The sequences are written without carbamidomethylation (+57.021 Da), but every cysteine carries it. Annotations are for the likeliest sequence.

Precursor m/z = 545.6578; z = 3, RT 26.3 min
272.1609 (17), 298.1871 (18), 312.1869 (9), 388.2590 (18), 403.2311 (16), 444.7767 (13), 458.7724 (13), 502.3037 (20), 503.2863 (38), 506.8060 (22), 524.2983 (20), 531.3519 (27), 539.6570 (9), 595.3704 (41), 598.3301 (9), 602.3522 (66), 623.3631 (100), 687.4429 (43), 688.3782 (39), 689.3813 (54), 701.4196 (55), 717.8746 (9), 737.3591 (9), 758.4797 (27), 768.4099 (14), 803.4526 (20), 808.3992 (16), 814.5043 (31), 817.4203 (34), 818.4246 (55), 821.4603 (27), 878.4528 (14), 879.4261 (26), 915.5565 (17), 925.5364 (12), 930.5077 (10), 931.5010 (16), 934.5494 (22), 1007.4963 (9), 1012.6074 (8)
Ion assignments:
y4	388.2590
y5	503.2863
y6	602.3522
y7	701.4196
y8	814.5043
y9	915.5565
y10	1012.6074
y10^2+	506.8060
b5	524.2983
b6	623.3631
b6^2+	312.1869
b8	821.4603
b9	934.5494
b8-18	803.4526
b9-18^2+	458.7724
a6	595.3704
p-18^3+	539.6570
Suggested sequence: VNRPGVPTLVVDGLAK (firm)
Calculated monoisotopic mass: 1633.9515 Da
Matched intensity: 50%
Bonds covered: 8 of 15
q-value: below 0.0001
Organism: Myxococcus xanthus
Precursor neutral mass: 1633.952 Da
Order not shown by the fragments: V1-G5, G13-K16
Probably mixed in: TNVGHLDAAAGVTGLLK (3+), giving y5 531.3519, y7 687.4429, b7 737.3591, y8 758.4797, b8 808.3992, b11 1007.4963

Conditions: Sample: Myxococcus xanthus DK 1622. Sample details: strain: DK1622 background; material: cells. Peptides were generated by digestion with trypsin. Measured on Orbitrap Exploris 480 (HCD).